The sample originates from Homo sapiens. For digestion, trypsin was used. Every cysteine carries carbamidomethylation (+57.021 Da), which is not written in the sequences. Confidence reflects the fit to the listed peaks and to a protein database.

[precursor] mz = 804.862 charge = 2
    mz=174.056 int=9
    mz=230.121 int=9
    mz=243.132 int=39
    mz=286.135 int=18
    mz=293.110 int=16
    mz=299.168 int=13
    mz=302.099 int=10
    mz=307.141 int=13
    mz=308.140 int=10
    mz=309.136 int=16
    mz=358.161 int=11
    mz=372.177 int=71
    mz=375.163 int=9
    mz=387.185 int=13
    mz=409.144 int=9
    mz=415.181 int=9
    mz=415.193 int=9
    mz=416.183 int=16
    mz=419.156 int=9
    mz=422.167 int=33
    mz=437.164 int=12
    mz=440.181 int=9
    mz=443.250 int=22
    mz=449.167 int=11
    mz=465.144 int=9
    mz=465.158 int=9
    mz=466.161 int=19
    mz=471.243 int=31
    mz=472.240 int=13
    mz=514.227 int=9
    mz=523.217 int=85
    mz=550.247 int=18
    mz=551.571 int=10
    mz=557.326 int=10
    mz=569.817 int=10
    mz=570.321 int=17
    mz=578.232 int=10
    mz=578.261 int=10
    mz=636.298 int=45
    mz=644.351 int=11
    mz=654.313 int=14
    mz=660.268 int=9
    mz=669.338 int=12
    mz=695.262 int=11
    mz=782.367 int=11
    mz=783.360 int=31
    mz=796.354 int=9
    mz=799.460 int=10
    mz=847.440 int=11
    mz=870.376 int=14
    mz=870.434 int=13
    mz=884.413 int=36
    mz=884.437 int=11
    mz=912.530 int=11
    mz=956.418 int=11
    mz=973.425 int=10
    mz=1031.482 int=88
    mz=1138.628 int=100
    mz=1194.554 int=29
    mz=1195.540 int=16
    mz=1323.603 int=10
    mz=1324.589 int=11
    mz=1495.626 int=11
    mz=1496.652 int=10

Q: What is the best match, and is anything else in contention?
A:
1. IGDEYFTFITDCK	99%

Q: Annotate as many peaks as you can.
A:
286.135 b3
302.099 GDE internal
307.141 y2
387.185 a4
415.181 b4
422.167 y3
440.181 EYF internal
465.158 GDEY internal
523.217 y4
550.247 a5
578.232 b5
636.298 y5
783.360 y6
796.354 precursor-NH3 2+
884.413 y7
973.425 b8
1031.482 y8
1194.554 y9
1323.603 y10
1495.626 y12